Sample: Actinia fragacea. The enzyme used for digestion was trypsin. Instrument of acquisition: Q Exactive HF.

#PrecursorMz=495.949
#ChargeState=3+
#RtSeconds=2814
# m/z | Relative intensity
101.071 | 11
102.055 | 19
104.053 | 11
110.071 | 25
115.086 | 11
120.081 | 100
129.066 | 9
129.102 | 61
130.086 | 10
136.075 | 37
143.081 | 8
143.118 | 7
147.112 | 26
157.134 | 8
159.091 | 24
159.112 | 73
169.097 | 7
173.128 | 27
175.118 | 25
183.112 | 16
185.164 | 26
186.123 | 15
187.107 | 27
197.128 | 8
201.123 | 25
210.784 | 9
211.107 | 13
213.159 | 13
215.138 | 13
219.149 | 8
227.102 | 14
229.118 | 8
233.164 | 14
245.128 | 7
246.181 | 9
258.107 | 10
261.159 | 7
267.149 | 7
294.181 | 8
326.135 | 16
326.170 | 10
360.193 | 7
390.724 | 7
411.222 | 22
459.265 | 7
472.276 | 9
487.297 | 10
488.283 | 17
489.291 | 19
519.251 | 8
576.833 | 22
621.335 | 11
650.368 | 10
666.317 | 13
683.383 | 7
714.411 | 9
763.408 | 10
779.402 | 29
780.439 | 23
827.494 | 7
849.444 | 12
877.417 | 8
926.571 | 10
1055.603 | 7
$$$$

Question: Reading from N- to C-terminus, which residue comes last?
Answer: K, that is, lysine.

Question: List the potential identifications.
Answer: SVFPEVLKNPEVK [firm, 99%]

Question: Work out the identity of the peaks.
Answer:
imm(E) 102.055
imm(F) 120.081
y1-18 129.102
y1-17 130.086
y1 147.112
a2 159.112
b2-18 169.097
b2 187.107
y2 246.181
int PEV 326.170
y4 472.276
y10(2+) 576.833
y11(2+) 650.368
y6 714.411
y7 827.494
y8 926.571
y9 1055.603

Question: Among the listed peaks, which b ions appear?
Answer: b2.

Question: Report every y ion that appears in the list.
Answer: y1, y2, y4, y6, y7, y8, y9, y10 and y11.

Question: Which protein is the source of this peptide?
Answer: Arginine kinase (LOC116293843, A0A6P8HWY9, Actinia tenebrosa), residues 368 to 380.

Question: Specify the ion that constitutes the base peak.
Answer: m/z 120.081 represents imm(F), namely the immonium ion of phenylalanine.